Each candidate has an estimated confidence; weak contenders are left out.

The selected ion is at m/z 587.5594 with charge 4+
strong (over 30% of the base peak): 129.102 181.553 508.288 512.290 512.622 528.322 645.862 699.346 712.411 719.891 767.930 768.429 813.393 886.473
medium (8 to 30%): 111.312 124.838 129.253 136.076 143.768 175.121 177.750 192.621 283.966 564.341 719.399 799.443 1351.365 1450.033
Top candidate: KQEQANNPFYIKSSPSPQKR - 99%
Theoretical neutral mass: 2346.2080 Da; Error: +0.2 ppm; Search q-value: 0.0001; From protein: AP-3 complex subunit delta-1 (AP3D1, O14617); Organism: Homo sapiens; Measured neutral mass: 2346.208 Da
What each peak is: y(1) 175.121, y(4) 528.322, y(6) 712.411, y(7) 799.443, y(8) 886.473, y(10)++ 564.341, y(11)++ 645.862, y(12)++ 719.399, y(13)++ 767.930, y(13)+++ 512.290, b(6) 699.346, b(7) 813.393, Y immonium 136.076, y(13)+++ isotope 512.622, y(13)++ isotope 768.429

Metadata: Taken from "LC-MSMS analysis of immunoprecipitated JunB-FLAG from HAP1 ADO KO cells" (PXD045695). Derived from Homo sapiens. The protease here was trypsin. Instrument and fragmentation method: Orbitrap Eclipse, HCD.